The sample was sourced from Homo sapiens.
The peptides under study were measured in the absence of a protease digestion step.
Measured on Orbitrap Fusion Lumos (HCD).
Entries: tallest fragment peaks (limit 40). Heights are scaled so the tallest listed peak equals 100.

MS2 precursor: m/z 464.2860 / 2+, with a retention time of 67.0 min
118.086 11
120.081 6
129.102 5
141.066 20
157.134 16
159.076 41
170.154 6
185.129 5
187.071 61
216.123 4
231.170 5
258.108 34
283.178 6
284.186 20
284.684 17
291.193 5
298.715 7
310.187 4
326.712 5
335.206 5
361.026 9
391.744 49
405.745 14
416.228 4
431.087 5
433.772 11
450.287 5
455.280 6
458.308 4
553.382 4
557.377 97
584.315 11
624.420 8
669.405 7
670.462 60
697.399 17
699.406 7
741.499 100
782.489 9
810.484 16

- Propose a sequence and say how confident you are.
  GEALGRLLV
How sure: 99%
Runners-up: none close

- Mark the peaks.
  118.086 = y(1), 157.134 = int(AL-CO), 159.076 = a(2), 185.129 = int(AL), 187.071 = b(2), 231.170 = y(2), 258.108 = b(3), 405.745 = b(8)^2, 455.280 = prec-H2O^2, 557.377 = y(5), 584.315 = b(6), 669.405 = a(7), 670.462 = y(6), 697.399 = b(7), 741.499 = y(7), 782.489 = a(8), 810.484 = b(8)

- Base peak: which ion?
  It is y(7) at m/z 741.499: the last 7 residues (ALGRLLV), charge 1+.